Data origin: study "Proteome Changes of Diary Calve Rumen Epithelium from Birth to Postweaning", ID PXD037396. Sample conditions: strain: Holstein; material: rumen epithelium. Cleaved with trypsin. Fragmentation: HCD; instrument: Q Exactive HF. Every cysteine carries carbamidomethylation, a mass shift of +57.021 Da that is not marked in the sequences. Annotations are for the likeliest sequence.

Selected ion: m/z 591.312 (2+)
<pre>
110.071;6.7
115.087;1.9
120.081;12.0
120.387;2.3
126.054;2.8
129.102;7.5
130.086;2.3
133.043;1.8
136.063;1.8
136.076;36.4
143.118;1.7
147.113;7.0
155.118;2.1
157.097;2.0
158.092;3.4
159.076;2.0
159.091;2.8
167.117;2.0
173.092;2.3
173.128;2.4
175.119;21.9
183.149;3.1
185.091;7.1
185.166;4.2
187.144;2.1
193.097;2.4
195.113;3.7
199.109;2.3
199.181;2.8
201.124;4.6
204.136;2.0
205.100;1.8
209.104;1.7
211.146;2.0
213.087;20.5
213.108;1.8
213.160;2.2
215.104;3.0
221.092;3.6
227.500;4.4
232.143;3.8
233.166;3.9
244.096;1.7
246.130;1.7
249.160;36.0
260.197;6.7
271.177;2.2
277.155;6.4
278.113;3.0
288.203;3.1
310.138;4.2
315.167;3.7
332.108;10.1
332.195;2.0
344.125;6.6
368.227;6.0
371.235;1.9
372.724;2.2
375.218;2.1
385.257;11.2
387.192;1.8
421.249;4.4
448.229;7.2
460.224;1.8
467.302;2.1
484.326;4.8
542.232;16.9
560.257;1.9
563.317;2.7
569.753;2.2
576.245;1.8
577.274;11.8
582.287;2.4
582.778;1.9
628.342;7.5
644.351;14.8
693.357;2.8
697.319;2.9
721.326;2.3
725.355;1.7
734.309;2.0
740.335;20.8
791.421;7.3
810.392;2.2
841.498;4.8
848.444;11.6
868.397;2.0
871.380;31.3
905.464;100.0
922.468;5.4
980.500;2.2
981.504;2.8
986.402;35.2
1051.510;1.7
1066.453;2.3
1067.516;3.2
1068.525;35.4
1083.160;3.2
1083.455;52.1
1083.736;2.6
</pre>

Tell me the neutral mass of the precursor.
Mass (neutral) 1180.609 Da, computed as (m/z − 1.00728) × 2.

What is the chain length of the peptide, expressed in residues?
10 residues long.

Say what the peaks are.
imm(F) (120.081) | imm(C(cam)) (133.043) | imm(Y) (136.076) | y_1-17 (158.092) | y_1 (175.119) | internal-PI-28 (183.149) | internal-YG-28 (193.097) | internal-PI (211.146) | internal-YG (221.092) | a_2 (249.160) | y_2-17 (271.177) | b_2 (277.155) | internal-YGG (278.113) | y_2 (288.203) | y_3-17 (368.227) | y_3 (385.257) | y_4-17 (467.302) | y_4 (484.326) | y_5 (644.351) | y_6 (791.421) | y_7 (848.444) | y_8 (905.464) | y_9-17 (1051.510) | y_9 (1068.525)

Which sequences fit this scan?
IYGGFCVPIR 0.99

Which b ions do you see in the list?
b2.

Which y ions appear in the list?
y1, y2, y3, y4, y5, y6, y7, y8 and y9.